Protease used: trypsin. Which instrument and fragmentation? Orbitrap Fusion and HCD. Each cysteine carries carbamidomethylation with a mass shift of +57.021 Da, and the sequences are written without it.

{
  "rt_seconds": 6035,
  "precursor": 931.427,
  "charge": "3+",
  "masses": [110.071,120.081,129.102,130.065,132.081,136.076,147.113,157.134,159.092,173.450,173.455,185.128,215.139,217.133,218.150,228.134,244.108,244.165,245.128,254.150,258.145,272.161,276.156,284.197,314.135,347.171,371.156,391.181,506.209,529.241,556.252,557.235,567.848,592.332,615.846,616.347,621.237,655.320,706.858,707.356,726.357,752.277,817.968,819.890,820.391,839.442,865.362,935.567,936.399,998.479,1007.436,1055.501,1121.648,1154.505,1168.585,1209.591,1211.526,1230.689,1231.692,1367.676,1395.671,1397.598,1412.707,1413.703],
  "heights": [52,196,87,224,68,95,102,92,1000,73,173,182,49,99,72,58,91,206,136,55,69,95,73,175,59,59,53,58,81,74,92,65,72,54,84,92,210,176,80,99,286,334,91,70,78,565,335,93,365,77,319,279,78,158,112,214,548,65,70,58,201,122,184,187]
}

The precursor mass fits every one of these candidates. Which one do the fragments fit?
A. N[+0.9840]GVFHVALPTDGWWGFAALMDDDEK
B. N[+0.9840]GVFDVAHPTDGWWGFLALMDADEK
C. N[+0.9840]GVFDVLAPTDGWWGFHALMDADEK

Answer: A
b and y ions matched in the spectrum: 19 for A, 9 for B and 3 for C.

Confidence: 95%
Annotated peaks: [(110.07, "H immonium"), (120.08, "F immonium"), (129.10, "y1-H2O"), (147.11, "y1"), (157.13, "int. AL-CO"), (159.09, "W immonium"), (185.13, "int. AL"), (244.11, "int. GW"), (258.15, "y2-H2O"), (276.16, "y2"), (284.20, "int. VAL"), (314.14, "int. PTD"), (347.17, "int. GFAA"), (371.16, "int. PTDG"), (391.18, "y3"), (506.21, "y4"), (556.25, "b5"), (557.24, "int. PTDGW"), (621.24, "y5"), (655.32, "b6"), (726.36, "b7"), (752.28, "y6"), (819.89, "b15(2+)"), (820.39, "b15(2+)+i"), (839.44, "b8"), (865.36, "y7"), (936.40, "y8"), (1007.44, "y9"), (1154.51, "y10"), (1209.59, "b12"), (1211.53, "y11"), (1367.68, "a13"), (1395.67, "b13"), (1397.60, "y12")]